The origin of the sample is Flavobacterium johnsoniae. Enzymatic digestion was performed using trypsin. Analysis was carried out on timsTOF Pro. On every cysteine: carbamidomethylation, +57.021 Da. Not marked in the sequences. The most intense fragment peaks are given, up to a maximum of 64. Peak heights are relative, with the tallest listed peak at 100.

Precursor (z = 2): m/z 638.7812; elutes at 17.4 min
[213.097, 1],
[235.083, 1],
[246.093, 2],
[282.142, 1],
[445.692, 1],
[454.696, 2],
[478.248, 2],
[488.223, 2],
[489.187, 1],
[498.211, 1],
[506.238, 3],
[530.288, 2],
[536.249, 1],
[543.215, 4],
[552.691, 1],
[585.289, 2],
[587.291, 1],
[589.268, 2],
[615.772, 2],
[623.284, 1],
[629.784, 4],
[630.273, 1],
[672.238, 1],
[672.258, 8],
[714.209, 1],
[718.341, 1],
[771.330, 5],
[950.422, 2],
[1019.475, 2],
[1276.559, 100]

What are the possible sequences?
(pyro)-QGISHVESEGGGH [high]

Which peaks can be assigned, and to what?
213.097 y2, 282.142 b3, 445.692 y9-18^2, 454.696 y9^2, 488.223 b5-18, 498.211 y10^2, 506.238 b5, 543.215 y6, 587.291 b6-18, 629.784 p-18^2, 630.273 p-17^2, 672.258 y7, 771.330 y8, 950.422 b9, 1276.559 p